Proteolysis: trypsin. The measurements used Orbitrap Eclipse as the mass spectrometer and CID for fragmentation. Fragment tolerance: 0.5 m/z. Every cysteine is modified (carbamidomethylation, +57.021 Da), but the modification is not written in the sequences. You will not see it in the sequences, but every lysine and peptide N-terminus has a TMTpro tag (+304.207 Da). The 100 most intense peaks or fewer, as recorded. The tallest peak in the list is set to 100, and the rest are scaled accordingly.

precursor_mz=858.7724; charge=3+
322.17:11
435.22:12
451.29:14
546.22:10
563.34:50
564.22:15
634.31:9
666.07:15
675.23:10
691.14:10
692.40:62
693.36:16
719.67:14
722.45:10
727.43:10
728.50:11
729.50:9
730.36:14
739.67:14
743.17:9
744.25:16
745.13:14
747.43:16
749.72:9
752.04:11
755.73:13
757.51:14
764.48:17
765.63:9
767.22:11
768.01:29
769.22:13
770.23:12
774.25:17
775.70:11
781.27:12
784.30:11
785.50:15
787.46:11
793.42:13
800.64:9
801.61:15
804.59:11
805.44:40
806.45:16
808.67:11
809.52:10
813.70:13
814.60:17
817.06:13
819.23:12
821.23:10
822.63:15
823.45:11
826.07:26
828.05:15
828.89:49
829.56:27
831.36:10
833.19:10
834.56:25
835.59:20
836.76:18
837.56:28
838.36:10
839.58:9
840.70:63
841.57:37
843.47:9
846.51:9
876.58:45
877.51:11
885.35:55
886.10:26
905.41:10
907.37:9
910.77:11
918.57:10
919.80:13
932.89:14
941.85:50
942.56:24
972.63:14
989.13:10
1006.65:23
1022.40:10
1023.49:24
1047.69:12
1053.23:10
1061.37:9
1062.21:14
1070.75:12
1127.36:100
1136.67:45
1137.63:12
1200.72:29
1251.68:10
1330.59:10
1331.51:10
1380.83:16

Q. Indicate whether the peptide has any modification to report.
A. Yes. To report: oxidation on M10 and oxidation on M17.

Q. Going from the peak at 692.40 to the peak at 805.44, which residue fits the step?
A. The gap is 113.04, which matches leucine or isoleucine (L/I), residue mass 113.08.

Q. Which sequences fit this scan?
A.
* IESLEFLDEM[Oxidation]ELLEQLM[Oxidation]R - near certain, 99%

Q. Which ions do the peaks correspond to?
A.
322.17	y2
435.22	y3
563.34	y4
692.40	y5
805.44	y6
918.57	y7
1047.69	y8
634.31	b3
747.43	b4
1136.67	b7
1251.68	b8
1380.83	b9
691.14	b9^2
764.48	b10^2
828.89	b11^2
885.35	b12^2
941.85	b13^2
1006.65	b14^2
1070.75	b15^2
1127.36	b16^2
1200.72	b17^2
787.46	y6-H2O
876.58	b5 or b12-H2O^2
564.22	y4 M+1
693.36	y5 M+1
806.45	y6 M+1
1137.63	b7 M+1

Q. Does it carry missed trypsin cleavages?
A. Missed sites: 0.

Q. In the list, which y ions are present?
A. y2, y3, y4, y5, y6, y7 and y8.

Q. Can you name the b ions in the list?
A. b3, b4, b7, b8, b9, b10, b11, b12, b13, b14, b15, b16 and b17.

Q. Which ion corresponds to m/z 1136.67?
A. m/z 1136.67 is labelled b7, which refers to the first 7 residues (IESLEFL), charge 1+.